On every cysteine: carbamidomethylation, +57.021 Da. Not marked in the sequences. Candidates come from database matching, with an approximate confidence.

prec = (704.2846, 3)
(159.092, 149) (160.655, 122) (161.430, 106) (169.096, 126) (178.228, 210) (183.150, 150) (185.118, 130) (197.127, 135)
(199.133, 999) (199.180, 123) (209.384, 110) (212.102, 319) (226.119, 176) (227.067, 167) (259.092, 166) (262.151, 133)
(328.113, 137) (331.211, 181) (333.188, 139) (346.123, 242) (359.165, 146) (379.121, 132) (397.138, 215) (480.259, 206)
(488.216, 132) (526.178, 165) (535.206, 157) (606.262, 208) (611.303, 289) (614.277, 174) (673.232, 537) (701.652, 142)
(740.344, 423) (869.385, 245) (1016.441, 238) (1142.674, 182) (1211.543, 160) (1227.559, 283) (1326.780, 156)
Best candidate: [Acetyl]-S[Phospho]DTSEEIPNFEEMFASR (low); [Acetyl]-SDTS[Phospho]EEIPNFEEMFASR (very low); [Acetyl]-SDT[Phospho]SEEIPNFEEMFASR (very low)
Positional isomers that this scan does not fully resolve.
Protein match: RNA guanine-N7 methyltransferase activating subunit (Ramac, Q9CQY2)
Residues: 2-18
Observed mass: 2109.832 Da
Assignments, assuming the first: 227.067: b2-H3PO4, 262.151: y2, 328.113: b3-H3PO4, 333.188: y3, 346.123: SEE internal, 480.259: y4, 488.216: PNFE internal, 611.303: y5, 614.277: y10++, 673.232: b6-H3PO4, 740.344: y6, 869.385: y7, 1016.441: y8, 1227.559: y10

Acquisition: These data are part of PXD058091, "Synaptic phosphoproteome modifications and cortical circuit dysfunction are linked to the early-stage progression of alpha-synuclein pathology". Sample: Mus musculus. The sample: strain: C57; material: sensorimotor cortex homogenate; treatment: alpha-synuclein preformed fibrils; time: 3 months post-injection; extract: phosphopeptide enrichment (PolyMAC). Digestion of the proteins employed trypsin. Fragmentation: HCD; instrument: Orbitrap Fusion Lumos.